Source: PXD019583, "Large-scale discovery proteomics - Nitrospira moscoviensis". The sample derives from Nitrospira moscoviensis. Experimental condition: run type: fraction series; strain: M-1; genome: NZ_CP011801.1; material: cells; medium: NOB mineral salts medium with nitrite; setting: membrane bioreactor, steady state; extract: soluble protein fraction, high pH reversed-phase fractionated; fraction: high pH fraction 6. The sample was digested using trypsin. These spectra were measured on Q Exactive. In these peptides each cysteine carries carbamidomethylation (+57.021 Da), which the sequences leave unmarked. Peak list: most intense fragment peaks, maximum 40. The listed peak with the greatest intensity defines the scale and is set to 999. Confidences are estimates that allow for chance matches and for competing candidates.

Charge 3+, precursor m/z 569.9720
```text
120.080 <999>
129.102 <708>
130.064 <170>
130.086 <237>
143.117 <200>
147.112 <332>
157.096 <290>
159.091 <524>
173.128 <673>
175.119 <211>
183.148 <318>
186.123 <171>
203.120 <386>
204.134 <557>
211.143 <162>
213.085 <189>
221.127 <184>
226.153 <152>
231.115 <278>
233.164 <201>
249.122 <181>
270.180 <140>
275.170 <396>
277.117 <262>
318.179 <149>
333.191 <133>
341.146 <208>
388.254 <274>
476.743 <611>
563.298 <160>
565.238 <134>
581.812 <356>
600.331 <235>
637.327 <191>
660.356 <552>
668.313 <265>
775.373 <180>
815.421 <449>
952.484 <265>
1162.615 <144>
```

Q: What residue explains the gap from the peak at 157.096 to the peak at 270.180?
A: Taking the difference yields 113.084, in agreement with leucine or isoleucine (L/I), residue mass 113.084.

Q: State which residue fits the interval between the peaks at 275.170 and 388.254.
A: Measured gap 113.084 versus residue mass 113.084: a match to leucine or isoleucine (L/I).

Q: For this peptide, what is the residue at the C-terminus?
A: The residue is lysine (K).

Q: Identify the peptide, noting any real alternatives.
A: VGLFEPIHGSAPDIAGK
Probability correct: 99%

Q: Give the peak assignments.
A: 120.080 [immonium F] | 129.102 [a2] | 130.086 [y1-NH3] | 147.112 [y1] | 157.096 [b2] | 183.148 [internal PI-CO] | 186.123 [y2-H2O] | 204.134 [y2] | 211.143 [internal PI] | 213.085 [internal PD] | 249.122 [internal FE-CO] | 270.180 [b3] | 275.170 [y3] | 277.117 [internal FE] | 318.179 [internal GLF] | 388.254 [y4] | 476.743 [y10(2+)] | 581.812 [y12(2+)] | 600.331 [y6] | 637.327 [y13-H2O(2+)] | 815.421 [y9] | 952.484 [y10] | 1162.615 [y12]